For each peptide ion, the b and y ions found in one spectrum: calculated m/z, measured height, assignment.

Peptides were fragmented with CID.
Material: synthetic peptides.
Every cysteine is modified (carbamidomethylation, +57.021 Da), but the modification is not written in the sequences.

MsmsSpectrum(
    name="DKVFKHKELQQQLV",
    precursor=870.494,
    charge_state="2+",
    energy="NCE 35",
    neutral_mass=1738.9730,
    Mz=[343.198, 490.266, 563.324, 615.346, 618.361, 625.864, 627.354, 691.383, 699.399, 728.430, 748.933, 755.420, 811.954, 812.980, 883.515, 985.568, 1012.557, 1122.627, 1125.641, 1250.722, 1253.700, 1381.759, 1397.790, 1496.858],
    I=[2, 5, 1, 2, 7, 2, 2, 4, 4, 2, 25, 37, 100, 50, 5, 7, 3, 13, 7, 3, 7, 4, 2, 3],
    ann=["b3", "b4", "b9^2", "y5", "b5", "y10^2", "b10^2", "b11^2", "y11^2", "y6", "y12^2", "b6", "b13^2", "y13^2", "b7", "y8", "b8", "y9", "b9", "y10", "b10", "b11", "y11", "y12"]
)

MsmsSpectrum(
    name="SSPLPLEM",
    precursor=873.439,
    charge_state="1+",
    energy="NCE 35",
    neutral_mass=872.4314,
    Mz=[279.101, 385.208, 489.238, 595.345, 602.322, 699.375, 724.388],
    I=[2, 1, 97, 8, 1, 100, 32],
    ann=["y2", "b4", "y4", "b6", "y5", "y6", "b7"]
)

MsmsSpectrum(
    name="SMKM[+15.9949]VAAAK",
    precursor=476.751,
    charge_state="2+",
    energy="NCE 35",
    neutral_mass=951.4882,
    Mz=[147.113, 218.150, 219.080, 289.187, 347.175, 360.224, 367.715, 403.699, 433.235, 459.293, 494.210, 593.279, 606.328, 664.316, 734.423, 735.353, 806.390],
    I=[11, 14, 7, 18, 11, 21, 100, 11, 32, 61, 7, 11, 50, 11, 43, 21, 32],
    ann=["y1", "y2", "b2", "y3", "b3", "y4", "y7^2", "b8^2", "y8^2", "y5", "b4", "b5", "y6", "b6", "y7", "b7", "b8"]
)